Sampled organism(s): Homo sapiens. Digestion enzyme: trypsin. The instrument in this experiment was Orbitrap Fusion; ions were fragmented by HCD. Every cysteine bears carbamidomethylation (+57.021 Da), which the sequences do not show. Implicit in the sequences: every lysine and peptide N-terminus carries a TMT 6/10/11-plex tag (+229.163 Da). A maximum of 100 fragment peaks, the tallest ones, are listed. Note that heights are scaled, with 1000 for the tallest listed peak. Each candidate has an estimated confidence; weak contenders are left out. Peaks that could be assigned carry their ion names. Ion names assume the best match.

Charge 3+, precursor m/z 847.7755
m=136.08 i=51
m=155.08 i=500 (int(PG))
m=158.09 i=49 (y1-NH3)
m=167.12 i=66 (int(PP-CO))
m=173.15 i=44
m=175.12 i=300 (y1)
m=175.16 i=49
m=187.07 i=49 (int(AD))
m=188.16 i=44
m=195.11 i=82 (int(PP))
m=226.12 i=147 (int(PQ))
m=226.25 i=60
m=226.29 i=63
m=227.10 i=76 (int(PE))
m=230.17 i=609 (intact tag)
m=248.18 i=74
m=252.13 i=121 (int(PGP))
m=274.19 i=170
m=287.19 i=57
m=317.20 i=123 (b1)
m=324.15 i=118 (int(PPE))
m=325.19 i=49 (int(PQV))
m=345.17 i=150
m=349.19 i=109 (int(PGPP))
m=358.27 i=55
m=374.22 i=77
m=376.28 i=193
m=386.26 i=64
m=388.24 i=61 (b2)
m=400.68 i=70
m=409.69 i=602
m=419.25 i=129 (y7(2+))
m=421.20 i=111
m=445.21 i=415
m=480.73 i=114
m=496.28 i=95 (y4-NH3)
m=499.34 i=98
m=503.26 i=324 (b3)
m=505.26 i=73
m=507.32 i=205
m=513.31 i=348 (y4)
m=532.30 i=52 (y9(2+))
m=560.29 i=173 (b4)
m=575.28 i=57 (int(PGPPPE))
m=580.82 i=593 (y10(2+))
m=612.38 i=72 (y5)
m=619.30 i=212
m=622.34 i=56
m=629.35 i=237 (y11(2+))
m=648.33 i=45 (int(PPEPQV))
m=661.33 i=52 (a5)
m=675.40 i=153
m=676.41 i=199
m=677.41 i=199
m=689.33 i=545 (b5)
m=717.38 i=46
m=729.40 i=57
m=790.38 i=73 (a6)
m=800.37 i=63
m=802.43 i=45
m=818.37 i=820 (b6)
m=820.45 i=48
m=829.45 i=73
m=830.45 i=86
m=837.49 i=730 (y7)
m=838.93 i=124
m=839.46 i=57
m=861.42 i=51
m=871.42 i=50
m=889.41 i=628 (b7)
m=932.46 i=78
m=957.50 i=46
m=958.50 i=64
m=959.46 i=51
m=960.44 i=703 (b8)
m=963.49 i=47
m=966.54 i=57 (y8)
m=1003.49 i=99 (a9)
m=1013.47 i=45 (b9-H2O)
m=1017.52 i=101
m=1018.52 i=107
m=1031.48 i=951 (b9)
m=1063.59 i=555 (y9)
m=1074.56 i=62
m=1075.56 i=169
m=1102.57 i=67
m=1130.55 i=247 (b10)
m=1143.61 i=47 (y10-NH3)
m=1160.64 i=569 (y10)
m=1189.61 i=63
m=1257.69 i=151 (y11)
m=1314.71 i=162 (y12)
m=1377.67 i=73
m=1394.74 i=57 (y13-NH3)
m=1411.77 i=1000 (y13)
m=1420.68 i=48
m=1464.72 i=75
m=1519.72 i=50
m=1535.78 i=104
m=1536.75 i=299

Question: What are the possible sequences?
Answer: SADGEEAAAVPGPPPEPQVPQLR
Match confidence: 0.99

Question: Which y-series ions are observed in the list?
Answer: y1, y4, y5, y7, y8, y9, y10, y11, y12 and y13.

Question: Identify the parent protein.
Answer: Protein phosphatase 1 regulatory subunit 35 (PPP1R35, Q8TAP8), residues 12 to 34.